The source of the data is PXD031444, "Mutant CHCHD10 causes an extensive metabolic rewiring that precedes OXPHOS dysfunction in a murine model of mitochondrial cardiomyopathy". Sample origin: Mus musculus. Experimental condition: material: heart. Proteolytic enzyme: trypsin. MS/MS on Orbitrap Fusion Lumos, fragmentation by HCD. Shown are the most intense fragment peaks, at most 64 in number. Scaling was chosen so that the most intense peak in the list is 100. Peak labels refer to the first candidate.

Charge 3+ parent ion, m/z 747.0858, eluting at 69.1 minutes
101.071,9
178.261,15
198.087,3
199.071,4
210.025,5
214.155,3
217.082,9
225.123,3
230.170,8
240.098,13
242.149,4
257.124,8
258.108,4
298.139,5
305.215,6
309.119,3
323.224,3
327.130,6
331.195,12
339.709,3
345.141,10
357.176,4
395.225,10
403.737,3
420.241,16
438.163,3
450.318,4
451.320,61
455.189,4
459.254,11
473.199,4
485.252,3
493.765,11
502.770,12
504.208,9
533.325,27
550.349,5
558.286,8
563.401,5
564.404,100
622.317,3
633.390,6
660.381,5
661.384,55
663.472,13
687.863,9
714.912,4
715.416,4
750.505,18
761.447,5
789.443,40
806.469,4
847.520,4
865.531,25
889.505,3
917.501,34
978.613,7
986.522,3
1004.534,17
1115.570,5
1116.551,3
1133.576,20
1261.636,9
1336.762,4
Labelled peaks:
immonium Q	101.071
internal SE-H2O	199.071
internal LQ-CO	214.155
internal SE	217.082
internal EQ-H2O	240.098
internal LQ	242.149
internal QQ	257.124
internal EQ	258.108
tag ion	305.215
internal QSE-H2O	327.130
internal QSE	345.141
internal QLD	357.176
b1	420.241
y1	451.320
internal QQSE	473.199
b2	533.325
y2	564.404
a3	633.390
b3	661.384
y3	663.472
y4	750.505
a4	761.447
b4	789.443
y5-H2O	847.520
y5	865.531
a5	889.505
b5	917.501
y6	978.613
b6-H2O	986.522
b6	1004.534
b7-H2O	1115.570
b7-NH3	1116.551
b7	1133.576
b8	1261.636
Top candidate: (tmtpro)-DLQQQSEQLDSVLK(tmtpro) [99%]
Monoisotopic mass: 2238.2353 Da; Matched intensity: 75%; Cleavages seen: 13 of 13; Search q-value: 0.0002; Organism: Mus musculus; Residues the ladder does not order: none